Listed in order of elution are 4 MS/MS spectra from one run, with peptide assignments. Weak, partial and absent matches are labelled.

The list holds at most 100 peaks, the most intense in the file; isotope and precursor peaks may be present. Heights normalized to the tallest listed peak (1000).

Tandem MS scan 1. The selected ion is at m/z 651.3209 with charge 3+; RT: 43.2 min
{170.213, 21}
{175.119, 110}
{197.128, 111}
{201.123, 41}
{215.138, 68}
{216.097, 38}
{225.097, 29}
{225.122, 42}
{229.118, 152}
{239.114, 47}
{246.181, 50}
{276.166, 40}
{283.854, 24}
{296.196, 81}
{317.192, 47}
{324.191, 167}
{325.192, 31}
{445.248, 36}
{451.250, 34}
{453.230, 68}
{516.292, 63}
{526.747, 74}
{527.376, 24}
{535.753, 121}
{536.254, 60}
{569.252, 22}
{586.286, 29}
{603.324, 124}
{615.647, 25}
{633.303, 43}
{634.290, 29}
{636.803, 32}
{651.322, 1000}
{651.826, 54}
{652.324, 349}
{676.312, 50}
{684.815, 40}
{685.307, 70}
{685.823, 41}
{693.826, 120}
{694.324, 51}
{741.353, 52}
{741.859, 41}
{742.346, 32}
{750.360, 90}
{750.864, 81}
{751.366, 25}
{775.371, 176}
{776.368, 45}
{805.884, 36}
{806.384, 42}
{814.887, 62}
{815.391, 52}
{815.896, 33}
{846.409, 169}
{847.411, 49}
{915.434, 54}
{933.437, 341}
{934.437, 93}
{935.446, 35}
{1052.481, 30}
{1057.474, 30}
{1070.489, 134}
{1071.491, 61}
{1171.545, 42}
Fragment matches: y1+ +R = 175.119; y3+ +AA = 317.192; y4+ +Q = 445.248; y5+ +A = 516.292; y6+ +S = 603.324; y8+ +GD = 775.371; y9+ +A = 846.409; y10+ +S = 933.437; y11+ +H = 1070.489; y11++ = 535.753; y12+ +T = 1171.545; y12++ = 586.286; y13++ +T = 636.803; y14++ +N = 693.826; y15++ +I = 750.360; y16++ +E = 814.887; b2+ +(pyro)-EL = 225.122; b3+ +V = 324.191; b4+ +E = 453.230; y10-H2O+ = 915.434; y11-H2O+ = 1052.481; y11-H2O++ = 526.747; y14-H2O++ = 684.815; y14-NH3++ = 685.307; y15-H2O++ = 741.353; y16-H2O++ = 805.884; y16-NH3++ = 806.384; a2+ = 197.128; a3+ = 296.196; p+++ = 651.322; int(VE-CO) = 201.123; int(NT) = 216.097; int(HS) = 225.097; int(VE) = 229.118; int(TH) = 239.114; b3+ isotope = 325.192; y11++ isotope = 536.254; y14++ isotope = 694.324; y15-H2O++ isotope = 741.859; y15++ isotope = 750.864; y15++ 2nd isotope = 751.366; y8+ isotope = 776.368; y16++ isotope = 815.391; y16++ 2nd isotope = 815.896; y9+ isotope = 847.411; y10+ isotope = 934.437; y10+ 2nd isotope = 935.446; y11+ isotope = 1071.491
Assignment: (pyro)-ELVEINTTHSAGDSAQAAR
Probability correct: 0.75
Neutral mass: 1950.941 Da

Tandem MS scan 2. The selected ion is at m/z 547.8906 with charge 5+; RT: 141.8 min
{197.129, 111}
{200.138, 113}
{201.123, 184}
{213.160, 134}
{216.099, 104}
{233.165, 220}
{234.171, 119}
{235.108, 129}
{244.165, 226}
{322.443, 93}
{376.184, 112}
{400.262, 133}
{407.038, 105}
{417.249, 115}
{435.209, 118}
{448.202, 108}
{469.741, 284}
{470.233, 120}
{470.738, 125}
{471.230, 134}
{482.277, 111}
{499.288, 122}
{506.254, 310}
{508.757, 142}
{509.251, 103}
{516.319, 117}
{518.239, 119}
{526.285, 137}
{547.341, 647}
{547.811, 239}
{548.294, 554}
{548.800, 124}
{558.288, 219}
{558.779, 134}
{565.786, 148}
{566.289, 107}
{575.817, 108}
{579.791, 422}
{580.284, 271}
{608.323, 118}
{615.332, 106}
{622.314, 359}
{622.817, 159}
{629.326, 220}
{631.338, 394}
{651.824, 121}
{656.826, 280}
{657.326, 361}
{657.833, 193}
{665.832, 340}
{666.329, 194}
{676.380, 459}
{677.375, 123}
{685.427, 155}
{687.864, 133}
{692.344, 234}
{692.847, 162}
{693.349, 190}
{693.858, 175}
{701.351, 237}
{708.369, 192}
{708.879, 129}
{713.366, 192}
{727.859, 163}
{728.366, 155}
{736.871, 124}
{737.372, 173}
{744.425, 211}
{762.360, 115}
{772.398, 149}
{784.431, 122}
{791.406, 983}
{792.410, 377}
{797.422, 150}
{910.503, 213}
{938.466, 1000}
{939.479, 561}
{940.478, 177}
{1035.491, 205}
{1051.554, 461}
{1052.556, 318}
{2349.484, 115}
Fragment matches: y2+ +PK = 244.165; y3+ +R = 400.262; y5+ +EF = 676.380; y6+ +D = 791.406; y7+ +F = 938.466; y7++ = 469.741; y8+ +L = 1051.554; y8++ = 526.285; y9++ +V = 575.817; y18+++ = 708.369; b10++ = 506.254; b11++ +F = 579.791; b12++ +V = 629.326; b14++ +QS = 736.871; b14-H2O++ = 727.859; int(LFD) = 376.184; b14-H2O++ isotope = 728.366; b14++ isotope = 737.372; y6+ isotope = 792.410; y8+ isotope = 1052.556
Assignment: AALDK(cam)GGFGHFVQSLVLFDEFRPK
Probability correct: 0.30
Other contenders: AALDKGGFGH(cam)FVQSLVLFDEFRPK 0.30; (cam)-AALDKGGFGHFVQSLVLFDEFRPK 0.05
Neutral mass: 2734.417 Da

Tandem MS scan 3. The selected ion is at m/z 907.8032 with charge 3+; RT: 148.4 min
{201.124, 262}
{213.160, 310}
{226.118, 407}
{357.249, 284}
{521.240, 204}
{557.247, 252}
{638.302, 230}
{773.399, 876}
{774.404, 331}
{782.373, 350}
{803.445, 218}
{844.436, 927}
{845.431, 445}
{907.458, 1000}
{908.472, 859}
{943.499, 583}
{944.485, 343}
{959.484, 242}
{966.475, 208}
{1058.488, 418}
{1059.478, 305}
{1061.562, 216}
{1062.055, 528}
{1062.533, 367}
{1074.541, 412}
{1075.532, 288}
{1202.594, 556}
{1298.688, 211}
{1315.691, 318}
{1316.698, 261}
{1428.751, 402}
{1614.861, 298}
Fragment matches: y6+ = 773.399; y7+ +A = 844.436; y8+ +V = 943.499; y9+ +M = 1074.541; y10+ +Q = 1202.594; y11+ +I = 1315.691; y12+ +L = 1428.751; y13+ +W = 1614.861; b2+ +VL = 213.160; b5+ +DNN(deam) = 557.247; b6-H2O+ = 638.302; b17-NH3++ = 966.475; int(IS) = 201.124; int(PQ) = 226.118; y6+ isotope = 774.404; y11+ isotope = 1316.698
Assignment: VLDNN(deam)VISNHWLIQMVAPQMIER
Probability correct: 0.40
Other contenders: VLDN(deam)NVISNHWLIQMVAPQMIER 0.25; VLDNNVISNHWLIQMVAPQMIER picked at isotope +1 0.20
Neutral mass: 2720.388 Da

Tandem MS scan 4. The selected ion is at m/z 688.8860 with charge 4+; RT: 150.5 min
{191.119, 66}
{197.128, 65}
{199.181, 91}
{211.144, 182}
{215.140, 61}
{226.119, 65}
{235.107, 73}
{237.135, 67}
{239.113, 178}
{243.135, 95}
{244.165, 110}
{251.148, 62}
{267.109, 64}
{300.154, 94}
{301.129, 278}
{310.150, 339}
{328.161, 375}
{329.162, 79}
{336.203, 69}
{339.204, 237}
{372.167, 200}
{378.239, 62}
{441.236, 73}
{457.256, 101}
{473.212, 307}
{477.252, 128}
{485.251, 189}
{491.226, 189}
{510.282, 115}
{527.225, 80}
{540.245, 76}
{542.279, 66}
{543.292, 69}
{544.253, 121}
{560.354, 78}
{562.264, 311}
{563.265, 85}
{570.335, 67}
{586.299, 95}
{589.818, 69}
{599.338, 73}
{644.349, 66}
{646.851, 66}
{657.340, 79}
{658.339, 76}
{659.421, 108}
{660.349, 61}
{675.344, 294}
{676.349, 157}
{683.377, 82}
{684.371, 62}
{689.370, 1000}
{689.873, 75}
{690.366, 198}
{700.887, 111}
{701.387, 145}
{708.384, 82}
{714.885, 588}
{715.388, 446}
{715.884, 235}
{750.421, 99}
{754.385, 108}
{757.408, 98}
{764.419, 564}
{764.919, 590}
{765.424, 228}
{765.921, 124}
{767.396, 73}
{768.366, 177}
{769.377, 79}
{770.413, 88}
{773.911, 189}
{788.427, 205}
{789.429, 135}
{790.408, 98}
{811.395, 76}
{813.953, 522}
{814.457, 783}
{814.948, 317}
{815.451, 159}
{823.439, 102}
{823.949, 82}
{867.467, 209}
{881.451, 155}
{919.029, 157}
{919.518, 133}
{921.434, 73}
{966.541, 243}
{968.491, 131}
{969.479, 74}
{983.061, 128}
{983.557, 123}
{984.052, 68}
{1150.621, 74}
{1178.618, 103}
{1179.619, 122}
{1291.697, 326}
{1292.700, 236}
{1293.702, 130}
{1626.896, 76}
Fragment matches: y3+ +HTA = 328.161; y4+ +Y = 491.226; y5+ +A = 562.264; y6+ +L = 675.344; y7+ +L = 788.427; b2+ +LP = 211.144; b4+ +EH = 477.252; b7+ +YGA = 768.366; b8+ +L = 881.451; b8++ = 441.236; b9+ +S = 968.491; b11+ +PI = 1178.618; b11++ = 589.818; b12+ +L = 1291.697; b13++ +H = 714.885; b14++ +V = 764.419; b15+ +V = 1626.896; b15++ = 813.953; b17++ +PL = 919.029; b18++ +Q = 983.061; y3-H2O+ = 310.150; y4-H2O+ = 473.212; y5-H2O+ = 544.253; y6-H2O+ = 657.340; y7-H2O+ = 770.413; a11+ = 1150.621; p-H2O++++ = 684.371; int(VP) = 197.128; int(AY) = 235.107; int(HV) = 237.135; int(HT) = 239.113; int(LH) = 251.148; int(EH) = 267.109; int(HY) = 301.129; int(HVV) = 336.203; int(PLQ) = 339.204; int(AYH) = 372.167; int(LAYH) = 485.251; int(PEHY) = 527.225; int(PILHV) = 560.354; int(PILHVV) = 659.421; y3+ isotope = 329.162; y5+ isotope = 563.265; y6+ isotope = 676.349; b13++ isotope = 715.388; b13++ 2nd isotope = 715.884; b14++ isotope = 764.919; b14++ 2nd isotope = 765.424; b14++ 3rd isotope = 765.921; b7+ isotope = 769.377; y7+ isotope = 789.429; b15++ isotope = 814.457; b18++ isotope = 983.557; b18++ 2nd isotope = 984.052; b11+ isotope = 1179.619; b12+ isotope = 1292.700; b12+ 2nd isotope = 1293.702
Assignment: LPEHYGALSPILHVVPLQLLAYHTA
Probability correct: 0.99
PTMs: none; Chemical formula: C131H202N32O33; Matched intensity: 67%; Neutral mass: 2751.515 Da; Order taken from the database: L1-P2, E3-H4, Y5-A7, P10-I11, P16-L17, H23-A25

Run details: Material from Cupriavidus metallidurans CH34 was analysed. Conditions of this sample: medium: Tris-buffered mineral salt medium with sodium gluconate. Enzyme: trypsin. The spectra come from Orbitrap Exploris 480, and fragmentation was by HCD.